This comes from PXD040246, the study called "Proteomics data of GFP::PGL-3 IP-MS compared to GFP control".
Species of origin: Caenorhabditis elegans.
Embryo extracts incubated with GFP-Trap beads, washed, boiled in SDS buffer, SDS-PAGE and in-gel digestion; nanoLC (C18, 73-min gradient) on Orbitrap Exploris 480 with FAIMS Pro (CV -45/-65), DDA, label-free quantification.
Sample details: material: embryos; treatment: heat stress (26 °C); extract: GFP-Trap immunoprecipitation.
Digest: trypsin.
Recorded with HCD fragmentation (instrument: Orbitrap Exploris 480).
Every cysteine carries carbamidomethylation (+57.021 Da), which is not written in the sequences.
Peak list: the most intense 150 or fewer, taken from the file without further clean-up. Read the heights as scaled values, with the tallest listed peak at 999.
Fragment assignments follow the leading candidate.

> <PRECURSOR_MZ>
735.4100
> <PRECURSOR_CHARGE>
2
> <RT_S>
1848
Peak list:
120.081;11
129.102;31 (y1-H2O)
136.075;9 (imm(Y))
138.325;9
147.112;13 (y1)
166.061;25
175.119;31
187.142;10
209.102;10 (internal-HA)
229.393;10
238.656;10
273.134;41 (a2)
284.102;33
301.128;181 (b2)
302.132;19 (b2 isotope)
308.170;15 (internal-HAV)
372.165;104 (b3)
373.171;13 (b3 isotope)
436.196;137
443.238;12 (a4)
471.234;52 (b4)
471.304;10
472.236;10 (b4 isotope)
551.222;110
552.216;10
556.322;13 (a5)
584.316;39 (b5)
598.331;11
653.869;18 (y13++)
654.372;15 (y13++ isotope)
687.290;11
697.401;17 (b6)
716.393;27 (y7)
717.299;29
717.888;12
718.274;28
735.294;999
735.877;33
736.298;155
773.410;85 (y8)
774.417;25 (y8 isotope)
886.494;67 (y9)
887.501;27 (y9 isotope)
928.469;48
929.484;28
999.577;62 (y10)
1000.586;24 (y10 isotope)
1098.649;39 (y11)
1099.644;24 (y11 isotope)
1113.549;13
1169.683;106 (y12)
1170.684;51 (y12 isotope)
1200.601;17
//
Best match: YHAVIIGPNGSTIK, probability 99%
PTMs: none | Chemical formula: C67H108N18O19 | Calculated monoisotopic mass: 1468.8038 Da | Matched intensity: 39% | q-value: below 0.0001 | Protein: K Homology domain-containing protein (imph-1, K8FE02) | Position in protein: 321-334 | Neutral mass: 1468.805 Da | Order taken from the database: P8-I13